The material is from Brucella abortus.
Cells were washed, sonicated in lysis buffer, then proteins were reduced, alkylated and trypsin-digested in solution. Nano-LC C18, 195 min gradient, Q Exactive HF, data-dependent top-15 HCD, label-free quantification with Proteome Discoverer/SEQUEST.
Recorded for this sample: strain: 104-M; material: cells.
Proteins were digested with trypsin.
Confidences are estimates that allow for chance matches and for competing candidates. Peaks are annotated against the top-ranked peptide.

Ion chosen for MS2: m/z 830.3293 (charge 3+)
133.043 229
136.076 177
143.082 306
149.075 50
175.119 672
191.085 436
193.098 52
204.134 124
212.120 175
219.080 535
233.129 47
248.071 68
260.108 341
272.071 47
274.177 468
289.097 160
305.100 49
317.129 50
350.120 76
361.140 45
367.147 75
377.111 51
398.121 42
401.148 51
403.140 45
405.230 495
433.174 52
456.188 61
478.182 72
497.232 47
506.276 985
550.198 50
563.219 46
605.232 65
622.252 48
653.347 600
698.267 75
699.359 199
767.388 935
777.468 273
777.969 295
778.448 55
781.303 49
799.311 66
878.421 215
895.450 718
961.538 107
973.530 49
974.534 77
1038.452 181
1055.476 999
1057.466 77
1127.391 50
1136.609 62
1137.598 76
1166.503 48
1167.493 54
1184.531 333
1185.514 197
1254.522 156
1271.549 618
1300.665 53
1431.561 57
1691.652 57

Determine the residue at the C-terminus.
Arginine, i.e. R.

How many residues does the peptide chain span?
21 residues.

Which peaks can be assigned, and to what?
y1 = 175.12, y3 = 405.23, y4 = 506.28, y5 = 653.35, y6 = 767.39, y7 = 895.45, y8 = 1055.48, y9 = 1184.53, y10 = 1271.55, y11 = 1431.56, b2 = 219.08, b3 = 350.12, b4 = 478.18, b6 = 698.27, b7 = 799.31, y7-NH3 = 878.42, y8-NH3 = 1038.45, y9-H2O = 1166.50, y9-NH3 = 1167.49, y10-NH3 = 1254.52, b7-H2O = 781.30, a2 = 191.09, int(SC[Carbamidomethyl]) = 248.07, int(MQ) = 260.11, int(C[Carbamidomethyl]Q) = 289.10, int(MQG) = 317.13, int(C[Carbamidomethyl]SE) = 377.11, int(C[Carbamidomethyl]QN) = 403.14, imm C(cam) = 133.04, imm Y = 136.08

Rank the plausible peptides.
SMMQGYTGDSC[Carbamidomethyl]SEC[Carbamidomethyl]QNFTMVR
ID confidence: high
Other possibilities: none